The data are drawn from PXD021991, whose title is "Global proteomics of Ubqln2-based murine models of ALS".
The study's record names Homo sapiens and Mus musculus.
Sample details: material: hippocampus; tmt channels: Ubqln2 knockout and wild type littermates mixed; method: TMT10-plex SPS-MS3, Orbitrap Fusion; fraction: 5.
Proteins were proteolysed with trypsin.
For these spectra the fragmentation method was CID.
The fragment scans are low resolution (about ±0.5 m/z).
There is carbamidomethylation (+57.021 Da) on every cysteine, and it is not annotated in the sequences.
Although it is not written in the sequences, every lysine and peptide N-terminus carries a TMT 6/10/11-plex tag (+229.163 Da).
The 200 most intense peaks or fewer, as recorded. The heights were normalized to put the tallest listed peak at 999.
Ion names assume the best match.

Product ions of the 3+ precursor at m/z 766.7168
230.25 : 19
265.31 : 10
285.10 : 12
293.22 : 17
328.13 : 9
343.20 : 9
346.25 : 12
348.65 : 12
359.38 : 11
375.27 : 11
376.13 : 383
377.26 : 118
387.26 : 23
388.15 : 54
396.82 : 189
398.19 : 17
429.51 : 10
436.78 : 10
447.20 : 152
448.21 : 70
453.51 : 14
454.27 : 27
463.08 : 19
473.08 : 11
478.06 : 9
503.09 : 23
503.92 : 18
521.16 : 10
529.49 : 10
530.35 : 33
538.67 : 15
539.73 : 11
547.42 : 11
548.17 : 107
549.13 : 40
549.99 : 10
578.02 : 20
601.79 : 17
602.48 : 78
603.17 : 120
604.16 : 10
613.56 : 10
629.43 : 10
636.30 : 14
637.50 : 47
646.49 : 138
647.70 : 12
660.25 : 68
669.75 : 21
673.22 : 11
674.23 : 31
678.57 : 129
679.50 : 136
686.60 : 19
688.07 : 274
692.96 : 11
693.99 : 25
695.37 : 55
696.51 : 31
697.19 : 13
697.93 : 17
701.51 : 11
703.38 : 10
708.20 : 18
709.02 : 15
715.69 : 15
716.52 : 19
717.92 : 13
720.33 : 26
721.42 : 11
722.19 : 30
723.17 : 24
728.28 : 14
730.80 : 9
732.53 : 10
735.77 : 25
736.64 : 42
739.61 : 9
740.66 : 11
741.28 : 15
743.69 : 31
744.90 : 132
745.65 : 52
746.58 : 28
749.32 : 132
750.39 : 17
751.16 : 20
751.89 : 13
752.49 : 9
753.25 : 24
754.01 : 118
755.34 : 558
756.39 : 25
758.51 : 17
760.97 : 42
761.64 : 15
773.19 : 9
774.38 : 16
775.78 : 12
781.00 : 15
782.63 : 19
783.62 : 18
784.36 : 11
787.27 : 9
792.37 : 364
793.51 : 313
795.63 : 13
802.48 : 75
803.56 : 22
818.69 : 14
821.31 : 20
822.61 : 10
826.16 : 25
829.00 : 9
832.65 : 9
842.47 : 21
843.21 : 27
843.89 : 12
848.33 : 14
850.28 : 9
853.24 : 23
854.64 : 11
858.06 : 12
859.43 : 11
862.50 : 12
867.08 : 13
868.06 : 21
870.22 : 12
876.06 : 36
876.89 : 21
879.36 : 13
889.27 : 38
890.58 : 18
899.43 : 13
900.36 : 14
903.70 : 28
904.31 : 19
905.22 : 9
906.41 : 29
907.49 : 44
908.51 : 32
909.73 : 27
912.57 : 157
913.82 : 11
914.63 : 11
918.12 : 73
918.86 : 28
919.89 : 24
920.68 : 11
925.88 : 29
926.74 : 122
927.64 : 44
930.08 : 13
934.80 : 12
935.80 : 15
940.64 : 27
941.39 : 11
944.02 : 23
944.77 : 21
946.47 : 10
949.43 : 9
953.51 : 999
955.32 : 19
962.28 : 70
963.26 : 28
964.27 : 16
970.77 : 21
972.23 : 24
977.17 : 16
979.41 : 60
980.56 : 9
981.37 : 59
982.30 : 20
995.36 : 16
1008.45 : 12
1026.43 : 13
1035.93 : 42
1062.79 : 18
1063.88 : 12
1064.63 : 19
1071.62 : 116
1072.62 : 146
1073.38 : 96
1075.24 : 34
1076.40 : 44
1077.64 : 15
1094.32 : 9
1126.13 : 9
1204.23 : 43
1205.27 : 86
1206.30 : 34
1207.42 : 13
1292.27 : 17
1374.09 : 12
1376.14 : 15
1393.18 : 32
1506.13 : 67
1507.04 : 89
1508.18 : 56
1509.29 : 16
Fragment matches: 376.13 y1 +K | 447.20 y2 +A | 548.17 y3 +T | 695.37 y4 +F | 792.37 y5 +P | 396.82 y5++ | 906.41 y6 +N | 693.99 y10++ | 912.57 b5 | 646.49 b8++ +YES | 754.01 b10++ +TN | 926.74 b13++ +PFT | 530.35 y3-H2O | 749.32 y11-H2O++ | 744.90 b10-H2O++ | 755.34 a4 | 603.17 b7++ or y9-H2O++ | 377.26 y1 13C | 549.13 y3 13C | 696.51 y4 13C
Candidates: {"QDYFEYESTNPFTAK": 0.99}
Calculated mass: 2297.1258 Da; Precursor error: +1.2 ppm; Bonds covered: 8 of 14; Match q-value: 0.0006; Measured neutral mass: 2297.129 Da